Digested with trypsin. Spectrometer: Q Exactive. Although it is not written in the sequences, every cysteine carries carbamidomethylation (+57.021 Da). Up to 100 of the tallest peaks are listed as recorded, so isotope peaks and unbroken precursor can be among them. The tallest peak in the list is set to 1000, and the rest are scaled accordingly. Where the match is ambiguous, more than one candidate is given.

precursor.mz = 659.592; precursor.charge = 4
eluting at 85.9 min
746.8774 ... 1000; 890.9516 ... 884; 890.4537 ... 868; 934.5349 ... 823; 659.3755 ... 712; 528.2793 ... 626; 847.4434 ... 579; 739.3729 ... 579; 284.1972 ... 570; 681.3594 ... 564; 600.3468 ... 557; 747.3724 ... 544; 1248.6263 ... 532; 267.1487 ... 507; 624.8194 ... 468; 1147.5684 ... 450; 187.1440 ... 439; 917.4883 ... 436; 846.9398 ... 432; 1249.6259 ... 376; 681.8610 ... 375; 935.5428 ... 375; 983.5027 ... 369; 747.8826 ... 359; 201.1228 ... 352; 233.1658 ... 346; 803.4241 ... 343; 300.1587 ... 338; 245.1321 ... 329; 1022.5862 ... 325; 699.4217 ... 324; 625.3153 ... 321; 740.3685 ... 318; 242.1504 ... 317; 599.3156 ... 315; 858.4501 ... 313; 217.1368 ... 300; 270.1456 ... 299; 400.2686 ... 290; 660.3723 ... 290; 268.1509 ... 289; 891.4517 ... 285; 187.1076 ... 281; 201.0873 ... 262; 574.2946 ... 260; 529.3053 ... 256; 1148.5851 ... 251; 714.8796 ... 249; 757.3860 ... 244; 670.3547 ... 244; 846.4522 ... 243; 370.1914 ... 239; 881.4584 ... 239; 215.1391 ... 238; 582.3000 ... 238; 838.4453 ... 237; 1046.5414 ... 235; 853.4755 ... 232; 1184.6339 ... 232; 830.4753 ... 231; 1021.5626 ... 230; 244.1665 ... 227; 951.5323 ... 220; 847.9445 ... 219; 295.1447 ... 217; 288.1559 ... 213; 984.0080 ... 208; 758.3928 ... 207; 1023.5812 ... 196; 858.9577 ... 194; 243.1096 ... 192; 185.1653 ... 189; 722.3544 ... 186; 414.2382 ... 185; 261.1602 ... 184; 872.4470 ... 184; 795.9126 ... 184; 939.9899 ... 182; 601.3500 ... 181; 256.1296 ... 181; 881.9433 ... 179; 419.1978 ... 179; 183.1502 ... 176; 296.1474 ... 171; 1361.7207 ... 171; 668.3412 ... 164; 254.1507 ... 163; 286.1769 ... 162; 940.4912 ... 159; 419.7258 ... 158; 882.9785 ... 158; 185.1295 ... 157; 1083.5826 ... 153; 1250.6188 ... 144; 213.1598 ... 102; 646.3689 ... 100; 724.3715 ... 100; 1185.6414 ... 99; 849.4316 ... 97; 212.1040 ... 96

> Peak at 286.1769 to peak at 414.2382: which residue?
gap=128.0613; residue=glutamine (Q); residue mass=128.0586

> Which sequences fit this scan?
TALQNAASVSSLMLTTEAM[Oxidation]VAERPK (98%)

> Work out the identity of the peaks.
y2 at 244.1665, y3 at 400.2686, y4 at 529.3053, y5 at 600.3468, y6 at 699.4217, y7 at 846.4522, y8 at 917.4883, y9 at 1046.5414, y10 at 1147.5684, y10++ at 574.2946, y11 at 1248.6263, y11++ at 624.8194, y12 at 1361.7207, y12++ at 681.3594, y13++ at 746.8774, y14++ at 803.4241, y15++ at 846.9398, y16++ at 890.4537, y17++ at 939.9899, y18++ at 983.5027, b3 at 286.1769, b4 at 414.2382, b5 at 528.2793, b6 at 599.3156, b7 at 670.3547, b8 at 757.3860, y10-CH4SO at 1083.5826, y11-CH4SO at 1184.6339, y13-CH4SO++ at 714.8796, y16-CH4SO++ at 858.4501, y16-H2O++ at 881.4584, y16-NH3++ at 881.9433, b8-H2O at 739.3729, b9-H2O at 838.4453, AL internal at 185.1295, SV internal at 187.1076, LT-CO internal at 187.1440, EA internal at 201.0873, SL internal at 201.1228, LT internal at 215.1391, LM-CO internal at 217.1368, LQ internal at 242.1504, QN internal at 243.1096, LM internal at 245.1321, SSL-H2O internal at 270.1456, SSL internal at 288.1559, VAE internal at 300.1587, SSLM internal at 419.1978, y5 isotope at 601.3500, y11++ isotope at 625.3153, y12++ isotope at 681.8610, y13++ isotope at 747.3724, b8 isotope at 758.3928, y15++ isotope at 847.4434, y15++ 2nd isotope at 847.9445, y16-CH4SO++ isotope at 858.9577, y16++ isotope at 890.9516, y16++ 2nd isotope at 891.4517, y17++ isotope at 940.4912, y18++ isotope at 984.0080, y11-CH4SO isotope at 1185.6414, y11 isotope at 1249.6259, y11 2nd isotope at 1250.6188

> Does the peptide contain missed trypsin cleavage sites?
No site was missed.

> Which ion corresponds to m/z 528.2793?
Ion b5 is the peak at m/z 528.2793: the first 5 residues (TALQN), charge 1+.

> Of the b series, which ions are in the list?
b3, b4, b5, b6, b7 and b8.